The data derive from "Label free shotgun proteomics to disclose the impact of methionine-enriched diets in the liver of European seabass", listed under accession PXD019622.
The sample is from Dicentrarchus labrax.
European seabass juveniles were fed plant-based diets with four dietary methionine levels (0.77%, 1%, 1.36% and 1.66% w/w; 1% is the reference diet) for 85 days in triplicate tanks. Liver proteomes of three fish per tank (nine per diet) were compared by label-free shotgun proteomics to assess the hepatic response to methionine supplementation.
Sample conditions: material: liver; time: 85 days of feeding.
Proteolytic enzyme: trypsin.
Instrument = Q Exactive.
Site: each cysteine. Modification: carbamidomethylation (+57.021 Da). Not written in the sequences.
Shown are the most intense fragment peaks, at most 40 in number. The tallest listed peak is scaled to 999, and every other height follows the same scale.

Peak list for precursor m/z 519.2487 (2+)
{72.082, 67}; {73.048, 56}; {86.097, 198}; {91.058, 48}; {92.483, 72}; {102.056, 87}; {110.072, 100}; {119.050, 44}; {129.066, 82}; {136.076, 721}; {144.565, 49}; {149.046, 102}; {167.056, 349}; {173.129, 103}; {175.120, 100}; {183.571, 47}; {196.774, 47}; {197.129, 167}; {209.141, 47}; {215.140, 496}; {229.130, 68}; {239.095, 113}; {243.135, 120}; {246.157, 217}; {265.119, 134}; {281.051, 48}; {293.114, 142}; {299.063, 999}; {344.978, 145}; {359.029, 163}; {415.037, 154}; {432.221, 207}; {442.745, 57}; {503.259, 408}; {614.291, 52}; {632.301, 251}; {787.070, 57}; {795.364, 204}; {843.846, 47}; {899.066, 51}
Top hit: EIYEAGEAR
Confidence: 0.99
Other possibilities: none in contention
PTMs: none
Chemical formula: C44H68N12O17
Precursor error: +0.3 ppm
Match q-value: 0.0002
From protein: Annexin (anxa4, A0A8C4E9A3)
Taxon: Dicentrarchus labrax
Precursor neutral mass: 1036.483 Da
Stretches of unproven order: E1-I2, G6-E7
Matched peaks: 86.10 (L/I immonium), 102.06 (a1), 129.07 (AG internal), 136.08 (Y immonium), 175.12 (y1), 215.14 (a2), 229.13 (y2-NH3), 243.14 (b2), 246.16 (y2), 265.12 (YE-CO internal), 293.11 (YE internal), 432.22 (y4), 503.26 (y5), 614.29 (y6-H2O), 632.30 (y6), 795.36 (y7)